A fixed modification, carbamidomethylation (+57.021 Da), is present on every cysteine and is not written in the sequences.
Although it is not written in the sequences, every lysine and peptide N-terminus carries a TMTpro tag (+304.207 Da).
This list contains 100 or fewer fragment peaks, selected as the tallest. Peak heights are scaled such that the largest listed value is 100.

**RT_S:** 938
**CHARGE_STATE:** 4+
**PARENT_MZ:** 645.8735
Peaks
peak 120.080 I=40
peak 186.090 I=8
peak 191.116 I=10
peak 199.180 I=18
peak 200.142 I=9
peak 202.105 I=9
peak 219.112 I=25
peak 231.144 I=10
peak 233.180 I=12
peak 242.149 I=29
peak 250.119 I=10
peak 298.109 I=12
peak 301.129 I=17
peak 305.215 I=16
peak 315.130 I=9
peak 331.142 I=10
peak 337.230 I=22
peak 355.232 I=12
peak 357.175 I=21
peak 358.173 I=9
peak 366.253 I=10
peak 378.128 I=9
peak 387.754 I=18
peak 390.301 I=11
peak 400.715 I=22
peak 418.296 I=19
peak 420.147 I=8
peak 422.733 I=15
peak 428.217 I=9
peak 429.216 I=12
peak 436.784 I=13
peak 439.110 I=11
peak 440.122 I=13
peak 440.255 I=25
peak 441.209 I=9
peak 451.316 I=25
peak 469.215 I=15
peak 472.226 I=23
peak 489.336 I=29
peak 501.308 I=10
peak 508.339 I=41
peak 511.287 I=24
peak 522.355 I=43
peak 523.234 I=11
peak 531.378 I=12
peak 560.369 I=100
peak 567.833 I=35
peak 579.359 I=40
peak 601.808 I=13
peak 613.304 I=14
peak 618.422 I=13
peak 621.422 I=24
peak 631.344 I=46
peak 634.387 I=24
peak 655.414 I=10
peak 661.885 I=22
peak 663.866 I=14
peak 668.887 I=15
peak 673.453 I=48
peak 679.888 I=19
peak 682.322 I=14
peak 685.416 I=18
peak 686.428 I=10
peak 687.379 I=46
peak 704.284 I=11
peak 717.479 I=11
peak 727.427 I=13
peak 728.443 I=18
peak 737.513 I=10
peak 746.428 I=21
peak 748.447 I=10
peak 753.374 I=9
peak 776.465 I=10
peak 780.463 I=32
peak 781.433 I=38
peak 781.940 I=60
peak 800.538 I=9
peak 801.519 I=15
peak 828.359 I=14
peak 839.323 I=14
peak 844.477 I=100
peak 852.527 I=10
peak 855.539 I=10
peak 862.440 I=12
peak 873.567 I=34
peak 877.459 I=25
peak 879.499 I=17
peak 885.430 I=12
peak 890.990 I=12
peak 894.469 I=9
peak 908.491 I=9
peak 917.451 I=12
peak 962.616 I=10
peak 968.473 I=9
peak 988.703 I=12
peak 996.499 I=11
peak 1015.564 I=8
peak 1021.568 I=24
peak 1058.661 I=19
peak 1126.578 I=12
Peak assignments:
y1 +K 451.316
y2 +A 522.355
y3 +Y 685.416
y5 +GH 879.499
y5 2+ 440.255
y7 +AA 1021.568
y7 2+ 511.287
y8 2+ +I 567.833
y12 2+ 781.433
b1 +I 418.296
b2 +A 489.336
b3 +A 560.369
b4 +L 673.453
b5 +Q 801.519
y10-NH3 2+ 679.888
a1 390.301
internal-ADQ 315.130
internal-QLI 355.232
internal-DQL 357.175
imm F 120.080
tag ion 305.215
y12 2+ 13C 781.940
Candidates: {"IAALQAFADQLIAAGHYAK": 0.99}
PTMs: only the fixed ones; Formula: C107[13C]14H192N26[15N]4O31; Calculated mass: 2579.4721 Da; Backbone bonds with an ion: 12 of 18; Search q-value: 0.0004; Source protein: Spectrin alpha chain, non-erythrocytic 1 (SPTAN1, Q13813); Position in protein: 1501-1519; Residues whose order the peaks leave open: A6-F7, A8-L11, G15-H16

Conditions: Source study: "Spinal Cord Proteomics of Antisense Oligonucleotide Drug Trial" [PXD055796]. Species sampled: Homo sapiens. The digestion used trypsin. Fragmentation was carried out by HCD, with Orbitrap Astral as the instrument.